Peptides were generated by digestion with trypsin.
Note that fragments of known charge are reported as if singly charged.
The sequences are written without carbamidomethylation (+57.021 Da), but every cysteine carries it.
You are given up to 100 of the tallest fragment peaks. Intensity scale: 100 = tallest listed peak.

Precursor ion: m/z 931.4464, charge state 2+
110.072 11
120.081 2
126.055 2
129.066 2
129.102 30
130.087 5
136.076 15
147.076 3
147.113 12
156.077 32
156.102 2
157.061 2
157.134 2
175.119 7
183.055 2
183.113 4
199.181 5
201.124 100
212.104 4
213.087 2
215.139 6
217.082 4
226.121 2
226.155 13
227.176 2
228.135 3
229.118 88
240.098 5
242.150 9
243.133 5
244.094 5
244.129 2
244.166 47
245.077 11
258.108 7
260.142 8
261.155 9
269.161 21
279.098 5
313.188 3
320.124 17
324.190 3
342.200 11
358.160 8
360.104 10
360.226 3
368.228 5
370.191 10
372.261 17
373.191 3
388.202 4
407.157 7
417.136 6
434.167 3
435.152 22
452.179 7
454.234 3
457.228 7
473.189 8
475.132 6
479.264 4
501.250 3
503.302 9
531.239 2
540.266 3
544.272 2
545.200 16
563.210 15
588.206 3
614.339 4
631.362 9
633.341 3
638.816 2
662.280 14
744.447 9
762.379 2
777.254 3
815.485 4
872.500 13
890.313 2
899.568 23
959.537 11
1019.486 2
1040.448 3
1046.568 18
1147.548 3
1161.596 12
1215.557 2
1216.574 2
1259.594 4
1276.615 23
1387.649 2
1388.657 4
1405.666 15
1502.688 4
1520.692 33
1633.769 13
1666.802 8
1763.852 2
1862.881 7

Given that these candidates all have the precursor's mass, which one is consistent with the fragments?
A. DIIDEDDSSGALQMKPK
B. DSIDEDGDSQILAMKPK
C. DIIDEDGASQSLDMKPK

DIIDEDDSSGALQMKPK (A). Matched b and y ion counts: 19 for A, 4 for B and 13 for C.

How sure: probable, 95%
Ions assigned: 129.066 = int GA | 129.102 = y1-H2O | 130.087 = y1-NH3 | 147.113 = y1 | 199.181 = int II-CO | 201.124 = a2 | 217.082 = int DE-CO | 226.155 = y2-H2O | 227.176 = int II | 229.118 = b2 | 242.150 = int LQ | 244.166 = y2 | 245.077 = int DE | 260.142 = int MK | 313.188 = int ALQ | 324.190 = b3-H2O | 342.200 = b3 | 358.160 = int IDE | 360.104 = int DED | 372.261 = y3 | 373.191 = int LQM | 388.202 = int QMK | 457.228 = b4 | 473.189 = int IDED | 475.132 = int DEDD | 503.302 = y4 | 614.339 = y5-NH3 | 631.362 = y5 | 638.816 = y12++ | 744.447 = y6 | 815.485 = y7 | 872.500 = y8 | 959.537 = y9 | 1046.568 = y10 | 1161.596 = y11 | 1259.594 = y12-NH3 | 1276.615 = y12 | 1387.649 = y13-H2O | 1405.666 = y13 | 1502.688 = y14-H2O | 1520.692 = y14 | 1633.769 = y15